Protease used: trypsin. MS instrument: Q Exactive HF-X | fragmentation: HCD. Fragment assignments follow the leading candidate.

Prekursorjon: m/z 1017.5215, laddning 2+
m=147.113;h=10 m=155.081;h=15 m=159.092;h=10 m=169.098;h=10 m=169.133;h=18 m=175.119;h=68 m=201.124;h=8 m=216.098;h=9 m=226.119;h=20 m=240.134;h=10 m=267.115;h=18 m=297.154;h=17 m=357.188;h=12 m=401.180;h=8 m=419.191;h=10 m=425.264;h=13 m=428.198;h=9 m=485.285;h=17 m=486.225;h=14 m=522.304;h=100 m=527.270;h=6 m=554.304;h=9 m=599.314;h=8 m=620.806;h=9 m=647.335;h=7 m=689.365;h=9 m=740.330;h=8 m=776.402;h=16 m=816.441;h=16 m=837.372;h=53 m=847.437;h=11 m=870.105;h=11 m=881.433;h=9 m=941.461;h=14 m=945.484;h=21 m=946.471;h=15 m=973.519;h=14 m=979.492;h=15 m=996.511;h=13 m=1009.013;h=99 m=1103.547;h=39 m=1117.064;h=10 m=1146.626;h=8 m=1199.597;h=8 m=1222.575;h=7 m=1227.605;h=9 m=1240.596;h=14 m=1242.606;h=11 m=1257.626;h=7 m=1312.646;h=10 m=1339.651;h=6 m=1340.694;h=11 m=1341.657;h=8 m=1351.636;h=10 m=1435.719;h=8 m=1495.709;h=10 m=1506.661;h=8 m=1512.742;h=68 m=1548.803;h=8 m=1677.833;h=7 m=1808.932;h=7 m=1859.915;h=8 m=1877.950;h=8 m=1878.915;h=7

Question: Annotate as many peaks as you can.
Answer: 175.119: y1, 522.304: y4, 1435.719: y12, 1548.803: y13, 1677.833: y14, 1877.950: y16, 357.188: b3, 486.225: b4, 599.314: b5, 1227.605: b10, 1340.694: b11, 1512.742: b13, 1859.915: b16, 1495.709: b13-NH3, 1009.013: p-NH3++, 216.098: int QS, 159.092: W immonium

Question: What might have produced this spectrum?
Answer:
#1 RAEEIWQQSVIGDYLAR (prob. 99%)

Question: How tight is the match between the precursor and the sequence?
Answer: Taking 1017.5238 as the calculated m/z, the error equals -2.3 ppm.

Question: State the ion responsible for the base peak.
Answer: The peak at m/z 522.304 is assigned to y4, which represents the last 4 residues (YLAR), charge 1+.